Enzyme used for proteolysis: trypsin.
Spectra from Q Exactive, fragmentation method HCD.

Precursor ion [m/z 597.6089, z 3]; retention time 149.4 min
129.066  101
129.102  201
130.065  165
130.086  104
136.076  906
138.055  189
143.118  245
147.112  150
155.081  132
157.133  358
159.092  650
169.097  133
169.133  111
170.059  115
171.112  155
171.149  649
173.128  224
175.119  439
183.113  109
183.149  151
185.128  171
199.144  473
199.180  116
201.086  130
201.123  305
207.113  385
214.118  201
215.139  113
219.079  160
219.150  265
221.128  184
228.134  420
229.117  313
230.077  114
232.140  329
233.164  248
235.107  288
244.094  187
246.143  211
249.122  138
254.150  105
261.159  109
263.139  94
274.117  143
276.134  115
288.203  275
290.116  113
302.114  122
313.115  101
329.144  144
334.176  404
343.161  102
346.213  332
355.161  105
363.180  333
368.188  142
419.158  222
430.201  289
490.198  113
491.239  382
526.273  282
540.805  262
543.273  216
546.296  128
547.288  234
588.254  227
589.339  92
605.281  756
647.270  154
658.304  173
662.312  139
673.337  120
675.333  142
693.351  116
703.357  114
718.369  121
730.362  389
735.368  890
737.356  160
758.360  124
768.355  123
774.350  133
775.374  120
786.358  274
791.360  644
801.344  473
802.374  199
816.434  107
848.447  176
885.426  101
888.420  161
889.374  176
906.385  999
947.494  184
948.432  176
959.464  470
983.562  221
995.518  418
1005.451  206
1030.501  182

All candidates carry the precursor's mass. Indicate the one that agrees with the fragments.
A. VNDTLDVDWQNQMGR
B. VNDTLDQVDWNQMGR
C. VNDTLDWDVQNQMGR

Candidate B, VNDTLDQVDWNQMGR. Matched b and y fragment ions: 10 for A, 14 for B and 10 for C.

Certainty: 0.99
Matched peaks: [(159.092, "imm. W"), (175.119, "y1"), (214.118, "b2"), (232.140, "y2"), (329.144, "b3"), (343.161, "internal DQV"), (363.180, "y3"), (491.239, "y4"), (543.273, "b5"), (588.254, "y5-NH3"), (605.281, "y5"), (658.304, "b6"), (768.355, "b7-H2O"), (786.358, "b7"), (791.360, "y6"), (885.426, "b8"), (906.385, "y7"), (1005.451, "y8")]